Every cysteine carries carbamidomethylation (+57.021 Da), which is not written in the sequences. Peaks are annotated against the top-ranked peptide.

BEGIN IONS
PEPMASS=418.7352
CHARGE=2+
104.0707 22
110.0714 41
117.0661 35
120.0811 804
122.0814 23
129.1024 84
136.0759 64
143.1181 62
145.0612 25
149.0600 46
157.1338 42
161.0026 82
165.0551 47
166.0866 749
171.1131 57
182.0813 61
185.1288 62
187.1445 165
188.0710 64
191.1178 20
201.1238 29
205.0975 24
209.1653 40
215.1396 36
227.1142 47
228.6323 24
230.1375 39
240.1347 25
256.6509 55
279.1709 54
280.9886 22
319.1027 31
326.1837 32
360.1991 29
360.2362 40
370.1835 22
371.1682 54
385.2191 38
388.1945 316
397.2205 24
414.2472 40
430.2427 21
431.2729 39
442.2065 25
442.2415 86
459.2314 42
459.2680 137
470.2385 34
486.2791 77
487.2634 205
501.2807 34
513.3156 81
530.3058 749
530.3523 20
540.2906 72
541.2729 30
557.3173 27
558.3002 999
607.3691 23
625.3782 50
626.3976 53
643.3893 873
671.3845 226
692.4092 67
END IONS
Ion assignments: 166.0866 is y1 +F; 279.1709 is y2 +I; 692.4092 is y6; 145.0612 is b2 +GS; 388.1945 is b4 +SR; 487.2634 is b5 +V; 558.3002 is b6 +A; 671.3845 is b7 +I; 370.1835 is b4-18; 371.1682 is b4-17; 470.2385 is b5-17; 540.2906 is b6-18; 541.2729 is b6-17; 117.0661 is a2; 360.1991 is a4; 459.2680 is a5; 530.3058 is a6; 643.3893 is a7; 143.1181 is int(VA-28); 157.1338 is int(AI-28); 171.1131 is int(VA); 185.1288 is int(AI); 414.2472 is int(SRVA); 430.2427 is int(SSRV); 120.0811 is immonium F
Peptide: GSSRVAIF
Confidence in the match: secure
PTMs: none; Calculated monoisotopic mass: 835.4552 Da; Precursor error: +0.8 ppm; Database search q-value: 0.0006; Species: Caenorhabditis elegans; Neutral mass: 835.456 Da; Order not fixed by the main ion series: G1-S2, S3-R4

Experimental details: The sample under study is from Caenorhabditis elegans. The sample: strain: syp-4::ha(ie29); gfp::cosa-1(meIs8); genotype: HA-tagged SYP-4, GFP-tagged COSA-1; material: meiotic nuclei from germline; time: young adult (48 hours after L1); medium: peptone-enriched nematode growth medium with E. coli OP50; treatment: bait: anti-HA antibody (SYP-4::HA); extract: anti-HA immunoprecipitation, in-gel digestion. Enzyme: chymotrypsin.